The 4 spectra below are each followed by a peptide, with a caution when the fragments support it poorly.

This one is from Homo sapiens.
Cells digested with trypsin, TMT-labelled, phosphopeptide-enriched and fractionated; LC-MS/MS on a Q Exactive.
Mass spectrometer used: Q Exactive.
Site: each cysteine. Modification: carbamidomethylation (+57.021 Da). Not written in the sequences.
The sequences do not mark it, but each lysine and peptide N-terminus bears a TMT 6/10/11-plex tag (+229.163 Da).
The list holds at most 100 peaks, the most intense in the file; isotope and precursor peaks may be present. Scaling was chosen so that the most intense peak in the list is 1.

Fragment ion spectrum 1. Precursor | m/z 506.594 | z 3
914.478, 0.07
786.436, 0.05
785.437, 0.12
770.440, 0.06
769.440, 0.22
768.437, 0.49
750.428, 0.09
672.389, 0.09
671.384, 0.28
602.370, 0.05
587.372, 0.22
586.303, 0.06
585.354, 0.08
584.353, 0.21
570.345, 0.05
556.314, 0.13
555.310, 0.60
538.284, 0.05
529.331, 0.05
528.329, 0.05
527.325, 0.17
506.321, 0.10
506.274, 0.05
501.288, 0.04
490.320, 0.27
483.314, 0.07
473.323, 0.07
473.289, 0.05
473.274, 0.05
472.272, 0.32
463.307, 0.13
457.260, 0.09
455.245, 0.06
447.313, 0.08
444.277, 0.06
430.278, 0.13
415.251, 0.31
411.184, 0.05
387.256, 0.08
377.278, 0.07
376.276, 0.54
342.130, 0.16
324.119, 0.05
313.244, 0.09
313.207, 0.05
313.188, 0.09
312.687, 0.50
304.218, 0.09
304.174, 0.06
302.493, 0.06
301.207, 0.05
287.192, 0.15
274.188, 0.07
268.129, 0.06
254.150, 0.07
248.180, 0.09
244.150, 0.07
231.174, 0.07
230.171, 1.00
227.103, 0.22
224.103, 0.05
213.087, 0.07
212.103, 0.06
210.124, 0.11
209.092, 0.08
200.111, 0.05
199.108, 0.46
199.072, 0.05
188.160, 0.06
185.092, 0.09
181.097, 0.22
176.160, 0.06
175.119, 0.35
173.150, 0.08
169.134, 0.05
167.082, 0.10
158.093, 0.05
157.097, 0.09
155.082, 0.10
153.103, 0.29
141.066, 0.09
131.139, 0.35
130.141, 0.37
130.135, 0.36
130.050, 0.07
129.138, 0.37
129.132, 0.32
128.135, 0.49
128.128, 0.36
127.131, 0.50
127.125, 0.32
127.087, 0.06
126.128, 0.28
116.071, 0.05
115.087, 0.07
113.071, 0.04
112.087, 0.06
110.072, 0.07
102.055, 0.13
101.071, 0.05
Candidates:
1) GQGT(+79.97)PPSGPGVVR [0.99]
Annotated peaks: immonium Q at 101.071; immonium R-NH3 at 112.087; reporter ion at 126.128; reporter ion at 127.125; reporter ion at 127.131; reporter ion at 128.128; reporter ion at 128.135; reporter ion at 129.132; reporter ion at 129.138; reporter ion at 130.135; reporter ion at 130.141; reporter ion at 131.139; y1-NH3 at 158.093; y1 at 175.119; internal-GPG at 212.103; cleaved tag at 230.171; cleaved tag iso1 at 231.174; internal-PGV at 254.150; y2 at 274.188; b1 at 287.192; a2 at 387.256; b2 at 415.251; y4 at 430.278; a3 at 444.277; b3-NH3 at 455.245; b3 at 472.272; b3 iso1 at 473.274; y5 at 527.325; y5 iso1 at 528.329; b4-H3PO4 at 555.310; b4-H3PO4 iso1 at 556.314; y6 at 584.353; y6 iso1 at 585.354; y7 at 671.384; y7 iso1 at 672.389; y8-H2O at 750.428; y8 at 768.437; y8 iso1 at 769.440; y8 iso2 at 770.440

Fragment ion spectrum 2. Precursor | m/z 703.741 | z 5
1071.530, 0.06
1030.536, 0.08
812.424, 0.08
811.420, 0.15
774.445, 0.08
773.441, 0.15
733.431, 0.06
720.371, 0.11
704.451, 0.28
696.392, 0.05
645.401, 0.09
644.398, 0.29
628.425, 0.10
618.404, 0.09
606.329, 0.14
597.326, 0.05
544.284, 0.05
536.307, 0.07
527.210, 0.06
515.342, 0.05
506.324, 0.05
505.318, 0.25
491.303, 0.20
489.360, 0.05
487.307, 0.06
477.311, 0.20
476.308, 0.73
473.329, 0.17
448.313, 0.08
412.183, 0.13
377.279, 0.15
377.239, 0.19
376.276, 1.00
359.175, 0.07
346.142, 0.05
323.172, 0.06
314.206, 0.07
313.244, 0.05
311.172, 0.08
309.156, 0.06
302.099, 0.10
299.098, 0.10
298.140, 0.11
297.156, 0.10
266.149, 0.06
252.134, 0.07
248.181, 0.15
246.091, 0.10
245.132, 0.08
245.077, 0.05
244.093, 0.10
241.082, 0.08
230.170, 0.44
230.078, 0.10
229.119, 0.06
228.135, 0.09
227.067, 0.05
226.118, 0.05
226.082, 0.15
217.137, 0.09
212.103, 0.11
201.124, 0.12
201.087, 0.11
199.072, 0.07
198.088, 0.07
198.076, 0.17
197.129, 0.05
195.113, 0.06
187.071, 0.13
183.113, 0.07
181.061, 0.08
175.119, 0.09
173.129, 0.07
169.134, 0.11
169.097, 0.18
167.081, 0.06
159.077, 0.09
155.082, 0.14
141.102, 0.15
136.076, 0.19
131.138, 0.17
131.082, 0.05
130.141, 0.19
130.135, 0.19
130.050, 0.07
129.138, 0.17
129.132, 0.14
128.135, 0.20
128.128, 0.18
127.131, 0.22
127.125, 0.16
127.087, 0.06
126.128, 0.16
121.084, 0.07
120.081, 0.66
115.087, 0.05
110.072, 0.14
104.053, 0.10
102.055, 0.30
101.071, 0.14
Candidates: no confident match

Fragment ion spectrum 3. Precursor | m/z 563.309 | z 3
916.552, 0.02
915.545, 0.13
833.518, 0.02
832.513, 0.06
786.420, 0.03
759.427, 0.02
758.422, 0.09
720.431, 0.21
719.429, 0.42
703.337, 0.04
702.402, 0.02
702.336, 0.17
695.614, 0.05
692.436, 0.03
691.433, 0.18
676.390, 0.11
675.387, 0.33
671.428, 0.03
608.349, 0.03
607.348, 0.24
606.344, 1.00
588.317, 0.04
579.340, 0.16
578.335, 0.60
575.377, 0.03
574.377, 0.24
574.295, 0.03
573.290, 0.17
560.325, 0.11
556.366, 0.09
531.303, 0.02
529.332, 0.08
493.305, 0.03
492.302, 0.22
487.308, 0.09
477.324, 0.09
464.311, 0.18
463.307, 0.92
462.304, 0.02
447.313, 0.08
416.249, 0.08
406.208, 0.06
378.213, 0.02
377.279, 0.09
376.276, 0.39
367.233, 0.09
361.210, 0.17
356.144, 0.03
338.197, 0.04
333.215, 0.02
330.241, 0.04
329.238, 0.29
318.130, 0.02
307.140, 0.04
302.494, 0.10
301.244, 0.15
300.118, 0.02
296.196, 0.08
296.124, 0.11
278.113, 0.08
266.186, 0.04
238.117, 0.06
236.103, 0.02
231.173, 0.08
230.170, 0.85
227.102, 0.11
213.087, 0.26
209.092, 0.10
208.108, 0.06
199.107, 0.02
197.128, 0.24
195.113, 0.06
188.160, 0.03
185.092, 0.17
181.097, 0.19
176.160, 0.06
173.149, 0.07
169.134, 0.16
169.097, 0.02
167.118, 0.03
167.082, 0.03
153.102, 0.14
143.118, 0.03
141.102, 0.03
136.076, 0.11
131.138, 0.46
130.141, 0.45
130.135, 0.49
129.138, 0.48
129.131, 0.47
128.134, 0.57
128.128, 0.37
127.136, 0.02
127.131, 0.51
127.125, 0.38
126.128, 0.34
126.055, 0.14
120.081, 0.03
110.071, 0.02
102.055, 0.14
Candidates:
1) VYNLLT(+79.97)PDSK [0.99]
Annotated peaks: reporter ion at 126.128; reporter ion at 127.125; reporter ion at 127.131; reporter ion at 127.136; reporter ion at 128.128; reporter ion at 128.134; reporter ion at 129.131; reporter ion at 129.138; reporter ion at 130.135; reporter ion at 130.141; reporter ion at 131.138; immonium Y at 136.076; internal-PD-CO at 185.092; internal-PD at 213.087; cleaved tag at 230.170; cleaved tag iso1 at 231.173; internal-YN at 278.113; internal-PDS at 300.118; a1 at 301.244; b1 at 329.238; b1 iso1 at 330.241; y4^2 at 338.197; y1 at 376.276; y1 iso1 at 377.279; y2 at 463.307; y2 iso1 at 464.311; b2 at 492.302; b2 iso1 at 493.305; y3-H2O at 560.325; y3 at 578.335; y3 iso1 at 579.340; b3 at 606.344; b3 iso1 at 607.348; b3 iso2 at 608.349; y4 at 675.387; y4 iso1 at 676.390; a4 at 691.433; a4 iso1 at 692.436; b4-NH3 at 702.402; b4 at 719.429; b4 iso1 at 720.431; y5-H3PO4 at 758.422; y5-H3PO4 iso1 at 759.427; b5 at 832.513; b5 iso1 at 833.518; b6-H3PO4 at 915.545; b6-H3PO4 iso1 at 916.552

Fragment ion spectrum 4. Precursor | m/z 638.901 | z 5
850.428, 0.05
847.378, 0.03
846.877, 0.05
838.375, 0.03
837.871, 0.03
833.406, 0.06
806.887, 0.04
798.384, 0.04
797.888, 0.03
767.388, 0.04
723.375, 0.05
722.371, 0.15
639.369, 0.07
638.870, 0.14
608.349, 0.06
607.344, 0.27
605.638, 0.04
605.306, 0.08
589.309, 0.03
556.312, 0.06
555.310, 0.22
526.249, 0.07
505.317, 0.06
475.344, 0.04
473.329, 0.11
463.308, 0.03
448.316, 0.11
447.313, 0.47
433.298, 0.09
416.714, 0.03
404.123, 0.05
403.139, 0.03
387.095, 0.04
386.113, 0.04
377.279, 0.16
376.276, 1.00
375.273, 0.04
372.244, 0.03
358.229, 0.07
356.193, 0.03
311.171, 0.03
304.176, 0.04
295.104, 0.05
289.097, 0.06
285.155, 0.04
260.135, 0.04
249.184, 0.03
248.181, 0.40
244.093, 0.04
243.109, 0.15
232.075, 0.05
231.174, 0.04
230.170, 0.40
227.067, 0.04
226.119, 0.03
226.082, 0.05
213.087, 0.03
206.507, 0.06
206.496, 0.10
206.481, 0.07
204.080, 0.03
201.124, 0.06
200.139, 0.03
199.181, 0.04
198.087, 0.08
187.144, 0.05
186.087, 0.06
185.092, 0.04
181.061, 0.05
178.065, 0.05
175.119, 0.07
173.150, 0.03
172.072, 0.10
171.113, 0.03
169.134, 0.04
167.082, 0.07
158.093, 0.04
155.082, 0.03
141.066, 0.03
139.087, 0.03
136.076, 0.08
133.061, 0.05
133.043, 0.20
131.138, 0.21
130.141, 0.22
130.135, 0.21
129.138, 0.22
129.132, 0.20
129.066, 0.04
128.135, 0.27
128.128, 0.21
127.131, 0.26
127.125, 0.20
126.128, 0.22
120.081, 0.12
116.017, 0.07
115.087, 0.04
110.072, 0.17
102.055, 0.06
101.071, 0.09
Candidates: not identified